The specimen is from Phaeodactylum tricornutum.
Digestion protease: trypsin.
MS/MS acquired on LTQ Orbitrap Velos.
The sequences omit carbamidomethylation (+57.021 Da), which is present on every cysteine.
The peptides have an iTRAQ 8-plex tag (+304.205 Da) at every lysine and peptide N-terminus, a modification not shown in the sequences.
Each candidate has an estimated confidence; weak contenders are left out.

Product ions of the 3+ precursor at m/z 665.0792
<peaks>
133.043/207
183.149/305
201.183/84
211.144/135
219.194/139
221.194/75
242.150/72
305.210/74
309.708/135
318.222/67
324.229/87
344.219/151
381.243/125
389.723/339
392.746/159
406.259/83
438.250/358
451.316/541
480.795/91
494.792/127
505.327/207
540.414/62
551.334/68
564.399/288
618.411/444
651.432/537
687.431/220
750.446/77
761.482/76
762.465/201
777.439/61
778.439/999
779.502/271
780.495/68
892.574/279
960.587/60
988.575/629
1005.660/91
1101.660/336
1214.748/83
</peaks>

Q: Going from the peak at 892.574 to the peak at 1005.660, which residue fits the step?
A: They sit 113.086 apart, and that matches leucine or isoleucine (L/I) (residue mass 113.084).

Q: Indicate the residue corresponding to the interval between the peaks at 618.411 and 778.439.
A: A residue mass of 160.031, that of cysteine (C) with carbamidomethylation, matches the observed gap of 160.028.

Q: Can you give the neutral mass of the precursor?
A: 1992.216 Da, i.e. (m/z − 1.00728) × 3.

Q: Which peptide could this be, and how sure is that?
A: TVLCPLLLQSLK (99%)

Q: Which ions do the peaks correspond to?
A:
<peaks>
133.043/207 imm. C(cam)
183.149/305 internal PL-CO
201.183/84 ?
211.144/135 internal PL
219.194/139 ?
221.194/75 ?
242.150/72 internal LQ
305.210/74 whole tag
309.708/135 ?
318.222/67 ?
324.229/87 internal PLL
344.219/151 ?
381.243/125 y4-H2O^2+
389.723/339 ?
392.746/159 ?
406.259/83 b1
438.250/358 ?
451.316/541 y1
480.795/91 ?
494.792/127 ?
505.327/207 b2
540.414/62 ?
551.334/68 ?
564.399/288 y2
618.411/444 b3
651.432/537 y3
687.431/220 ?
750.446/77 a4
761.482/76 y4-H2O
762.465/201 y4-NH3
777.439/61 ?
778.439/999 b4
779.502/271 ?
780.495/68 ?
892.574/279 y5
960.587/60 a6
988.575/629 b6
1005.660/91 y6
1101.660/336 b7
1214.748/83 b8
</peaks>

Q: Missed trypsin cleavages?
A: Zero.

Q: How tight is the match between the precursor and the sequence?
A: The theoretical m/z is 665.0828, which gives an error of -5.5 ppm.

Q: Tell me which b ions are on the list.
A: b1, b2, b3, b4, b6, b7 and b8.